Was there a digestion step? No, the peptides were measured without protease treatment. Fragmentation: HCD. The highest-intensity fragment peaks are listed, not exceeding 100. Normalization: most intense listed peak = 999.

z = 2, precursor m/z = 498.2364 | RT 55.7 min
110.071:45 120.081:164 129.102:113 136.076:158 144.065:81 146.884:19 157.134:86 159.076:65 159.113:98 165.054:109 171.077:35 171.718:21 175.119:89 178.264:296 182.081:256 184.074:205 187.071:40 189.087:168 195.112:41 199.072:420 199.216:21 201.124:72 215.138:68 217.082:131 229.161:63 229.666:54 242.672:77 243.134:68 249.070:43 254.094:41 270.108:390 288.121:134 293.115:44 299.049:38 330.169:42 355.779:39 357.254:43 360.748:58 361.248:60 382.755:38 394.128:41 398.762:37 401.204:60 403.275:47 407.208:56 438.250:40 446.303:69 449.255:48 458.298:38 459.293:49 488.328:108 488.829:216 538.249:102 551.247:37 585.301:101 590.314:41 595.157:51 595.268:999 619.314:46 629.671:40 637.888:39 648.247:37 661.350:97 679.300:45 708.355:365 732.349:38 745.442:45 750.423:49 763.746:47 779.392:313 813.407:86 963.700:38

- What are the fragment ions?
  175.12 y1; 189.09 a2; 199.07 b2-H2O; 217.08 b2; 270.11 b3-H2O; 288.12 b3; 401.20 b4; 407.21 y3; 538.25 y4; 595.27 y5; 708.36 y6; 779.39 y7

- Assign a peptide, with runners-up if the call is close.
  DTAIGMMTR
Confidence: 0.99

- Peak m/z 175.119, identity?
  The peak at m/z 175.119 belongs to y1, i.e. the last residue (R), charge 1+.